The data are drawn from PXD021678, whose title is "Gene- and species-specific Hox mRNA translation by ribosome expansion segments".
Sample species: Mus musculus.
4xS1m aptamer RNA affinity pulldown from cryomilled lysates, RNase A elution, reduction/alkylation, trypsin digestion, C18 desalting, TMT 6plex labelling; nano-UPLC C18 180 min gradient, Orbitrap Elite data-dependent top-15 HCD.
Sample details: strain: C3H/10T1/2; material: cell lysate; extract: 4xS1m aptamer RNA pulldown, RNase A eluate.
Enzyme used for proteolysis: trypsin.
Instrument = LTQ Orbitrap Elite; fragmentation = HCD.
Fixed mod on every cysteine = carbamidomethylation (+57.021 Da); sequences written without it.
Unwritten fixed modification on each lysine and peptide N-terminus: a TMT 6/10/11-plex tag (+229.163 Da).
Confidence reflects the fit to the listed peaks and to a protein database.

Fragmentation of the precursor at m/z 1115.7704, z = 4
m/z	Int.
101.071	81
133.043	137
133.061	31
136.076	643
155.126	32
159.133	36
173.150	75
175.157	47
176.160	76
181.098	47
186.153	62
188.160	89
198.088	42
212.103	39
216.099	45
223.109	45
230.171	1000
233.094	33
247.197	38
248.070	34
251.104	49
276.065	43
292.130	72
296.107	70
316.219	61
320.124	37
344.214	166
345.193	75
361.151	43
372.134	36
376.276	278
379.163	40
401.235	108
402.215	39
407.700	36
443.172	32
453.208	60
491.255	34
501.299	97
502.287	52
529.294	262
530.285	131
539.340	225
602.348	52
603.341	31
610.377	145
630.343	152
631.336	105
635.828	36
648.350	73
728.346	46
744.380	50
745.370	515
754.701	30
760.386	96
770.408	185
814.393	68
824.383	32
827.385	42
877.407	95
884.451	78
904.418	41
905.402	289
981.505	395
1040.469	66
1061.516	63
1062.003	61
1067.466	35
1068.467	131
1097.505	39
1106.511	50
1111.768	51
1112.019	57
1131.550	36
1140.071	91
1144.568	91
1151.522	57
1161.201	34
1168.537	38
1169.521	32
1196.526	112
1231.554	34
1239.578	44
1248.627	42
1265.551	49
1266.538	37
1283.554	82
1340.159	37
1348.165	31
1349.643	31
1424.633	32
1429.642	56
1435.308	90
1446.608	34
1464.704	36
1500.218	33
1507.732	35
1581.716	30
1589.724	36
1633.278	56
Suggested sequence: NGQTN(+0.98)CYQSYSTMSITDCRETGSSKYPNCAYK, probability 98%
Elemental formula: C178[13C]12H294N47[15N]3O65S4; Theoretical neutral mass: 4459.0434 Da; Bonds covered: 19 of 31; Source protein: Ribonuclease pancreatic (RNASE1, P61823); Location: 93-124
Explained peaks:
immonium Q	101.071
immonium C(cam)	133.043
immonium Y	136.076
int QS-H2O	198.088
int PN	212.103
int QS	216.099
int SY-CO	223.109
tag ion	230.171
int TM	233.094
int N(+0.98)C-CO	248.070
int SY	251.104
int N(+0.98)C	276.065
int YQ	292.130
a1+	316.219
b1+	344.214
int YQS-H2O	361.151
int PNC	372.134
y1+	376.276
int YQS	379.163
b2+	401.235
int PNCA	443.172
y6++	491.255
a3+	501.299
b3+	529.294
y2+	539.340
a4+	602.348
y3+	610.377
b4+	630.343
b5-NH3+	728.346
b5+	745.370
y15+++	760.386
y4+	770.408
a6+	877.407
y5+	884.451
b6+	905.402
y6+	981.505
a7+	1040.469
b7+	1068.467
y15++	1140.071
y7+	1144.568
b8+	1196.526
b9-H2O+	1265.551
b9-NH3+	1266.538
b9+	1283.554
y19++	1348.165
b10+	1446.608
y22++	1507.732